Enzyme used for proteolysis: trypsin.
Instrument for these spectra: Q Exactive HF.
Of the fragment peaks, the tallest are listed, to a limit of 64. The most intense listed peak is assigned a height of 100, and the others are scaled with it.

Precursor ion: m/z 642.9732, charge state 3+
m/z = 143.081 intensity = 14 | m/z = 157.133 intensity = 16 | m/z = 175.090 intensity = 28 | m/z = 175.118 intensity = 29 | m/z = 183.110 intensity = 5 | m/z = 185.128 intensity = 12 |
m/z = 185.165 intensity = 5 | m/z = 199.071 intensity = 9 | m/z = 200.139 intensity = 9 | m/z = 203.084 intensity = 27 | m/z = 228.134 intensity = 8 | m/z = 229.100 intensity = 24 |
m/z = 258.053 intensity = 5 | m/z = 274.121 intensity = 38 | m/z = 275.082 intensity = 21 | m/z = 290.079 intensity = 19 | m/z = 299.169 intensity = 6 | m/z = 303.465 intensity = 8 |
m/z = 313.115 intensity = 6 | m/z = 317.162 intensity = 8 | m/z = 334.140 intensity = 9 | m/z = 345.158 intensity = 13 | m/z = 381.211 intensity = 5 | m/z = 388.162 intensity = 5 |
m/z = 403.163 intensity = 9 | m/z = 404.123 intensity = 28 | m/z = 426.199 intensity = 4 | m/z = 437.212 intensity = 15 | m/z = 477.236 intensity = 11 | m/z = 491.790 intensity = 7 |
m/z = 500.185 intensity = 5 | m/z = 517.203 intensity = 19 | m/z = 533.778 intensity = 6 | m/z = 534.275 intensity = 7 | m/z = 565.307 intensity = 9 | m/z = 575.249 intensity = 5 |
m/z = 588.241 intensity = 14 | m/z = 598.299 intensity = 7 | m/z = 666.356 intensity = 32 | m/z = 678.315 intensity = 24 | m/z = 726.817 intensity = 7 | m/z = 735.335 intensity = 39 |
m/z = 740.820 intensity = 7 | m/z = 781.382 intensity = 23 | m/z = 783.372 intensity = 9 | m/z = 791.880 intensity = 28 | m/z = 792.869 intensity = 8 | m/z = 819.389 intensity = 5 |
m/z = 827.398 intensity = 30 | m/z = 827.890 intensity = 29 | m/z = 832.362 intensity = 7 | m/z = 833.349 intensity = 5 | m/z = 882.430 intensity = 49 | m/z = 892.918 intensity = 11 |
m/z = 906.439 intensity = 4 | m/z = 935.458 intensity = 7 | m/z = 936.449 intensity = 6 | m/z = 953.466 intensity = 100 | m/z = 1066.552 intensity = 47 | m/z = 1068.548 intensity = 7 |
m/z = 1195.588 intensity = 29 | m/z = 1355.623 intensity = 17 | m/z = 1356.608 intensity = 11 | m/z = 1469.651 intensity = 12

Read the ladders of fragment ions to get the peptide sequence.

Precursor at m/z 642.9732 and 3+, hence neutral mass 1925.898 Da.

Reading from the C-terminal end, the y series starts at water plus a proton (19.018):
y1 175.118: +156.100 = R
y3 437.212: +262.094 = a gap that may be D + F, or M + M (this step gives no order)
y4 565.307: +128.095 = K
y5 666.356: +101.049 = T
y6 781.382: +115.026 = D
y7 882.430: +101.048 = T
y8 953.466: +71.036 = A
y9 1066.552: +113.086 = L/I
y10 1195.588: +129.036 = E
y11 1355.623: +160.035 = C(+57.02)
The gap from the last y ion to the whole peptide (MH+) is 571.28, which corresponds to an unread stretch

The b ions, taken from the N-terminus, build up from a proton (1.007):
b2 143.081: +142.074 = maybe A + A
b3 274.121: +131.040 = M
b4 345.158: +71.037 = A

Joining the ladders at b 345.158 and y 1355.623: 227.13 = a gap that may be A + R, or L/I + N, or Q + V (this step gives no order)

These steps get as far as {142.074}MA{227.13}C[Carbamidomethyl]ELATDTK{262.094}R, leaving the gaps open. Mass does not tell L from I, so L stands for either.

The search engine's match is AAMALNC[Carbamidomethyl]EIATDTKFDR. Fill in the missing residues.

Gap 142.074 -> AA (142.074)
Gap 227.13 -> LN (227.127)
Gap 262.094 -> FD (262.095)
Its calculated mass is 1925.898 Da, and the precursor gives 1925.898.

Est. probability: 0.99
Annotated peaks: {"143.08": "b2", "157.13": "internal-AL-CO", "175.09": "internal-AM-CO", "175.12": "y1", "185.13": "internal-AL", "200.14": "internal-LN-CO", "203.08": "internal-AM", "228.13": "internal-LN", "274.12": "b3", "275.08": "internal-NC[Carbamidomethyl]", "290.08": "internal-C[Carbamidomethyl]E", "299.17": "internal-ALN", "317.16": "a4", "345.16": "b4", "388.16": "internal-LNC[Carbamidomethyl]", "403.16": "internal-C[Carbamidomethyl]EI", "404.12": "internal-NC[Carbamidomethyl]E", "437.21": "y3", "477.24": "y8++", "517.20": "internal-LNC[Carbamidomethyl]E", "533.78": "y9++", "534.28": "y9++ isotope", "565.31": "y4", "598.30": "y10++", "666.36": "y5", "678.32": "y11++", "726.82": "y12-NH3++", "735.34": "y12++", "781.38": "y6", "783.37": "y13-NH3++", "791.88": "y13++", "819.39": "b15++", "827.40": "y14++", "882.43": "y7", "892.92": "y15++", "935.46": "y8-H2O", "953.47": "y8", "1066.55": "y9", "1195.59": "y10", "1355.62": "y11"}